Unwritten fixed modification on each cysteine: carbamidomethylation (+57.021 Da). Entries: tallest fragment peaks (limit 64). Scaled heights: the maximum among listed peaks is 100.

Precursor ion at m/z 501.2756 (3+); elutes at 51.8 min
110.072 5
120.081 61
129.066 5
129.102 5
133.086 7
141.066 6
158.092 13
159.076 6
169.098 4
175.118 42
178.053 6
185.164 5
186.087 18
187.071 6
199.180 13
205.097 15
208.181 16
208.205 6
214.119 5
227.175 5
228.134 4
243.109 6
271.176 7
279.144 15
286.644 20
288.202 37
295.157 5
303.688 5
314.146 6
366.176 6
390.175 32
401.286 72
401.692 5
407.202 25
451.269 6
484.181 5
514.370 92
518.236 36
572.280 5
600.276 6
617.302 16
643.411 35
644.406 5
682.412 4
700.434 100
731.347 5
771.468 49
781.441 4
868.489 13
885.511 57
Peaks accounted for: 175.118: y1, 288.202: y2, 401.286: y3, 514.370: y4, 643.411: y5, 700.434: y6, 771.468: y7, 885.511: y8, 205.097: b2, 390.175: b4, 518.236: b5, 617.302: b6, 731.347: b7, 158.092: y1-NH3, 271.176: y2-NH3, 868.489: y8-NH3, 600.276: b6-NH3, 129.066: int. AG, 159.076: int. GE-CO, 186.087: int. GQ, 187.071: int. GE, 199.180: int. IL-CO, 214.119: int. VN, 227.175: int. IL, 228.134: int. QV, 243.109: int. GGQ, 314.146: int. GQQ, 120.081: immonium F
Peptide matches:
#1 FGGQQVNAGEILIR (prob. 99%)
PTMs: none; Molecular formula: C66H108N20O20; Theoretical neutral mass: 1500.8049 Da; Precursor error: +0.1 ppm; Explained intensity: 82%; Bond coverage: 11 of 13; Protein: Large ribosomal subunit protein bL27 (rpmA, A0A9R0P377); Protein positions: 26-39; Organism: Amycolatopsis mediterranei; Measured neutral mass: 1500.805 Da

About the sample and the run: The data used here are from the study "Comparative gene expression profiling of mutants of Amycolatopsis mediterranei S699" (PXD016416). Sample origin: Amycolatopsis mediterranei S699. The sample: material: cells. The digest was prepared with trypsin. Analysis was carried out on Q Exactive.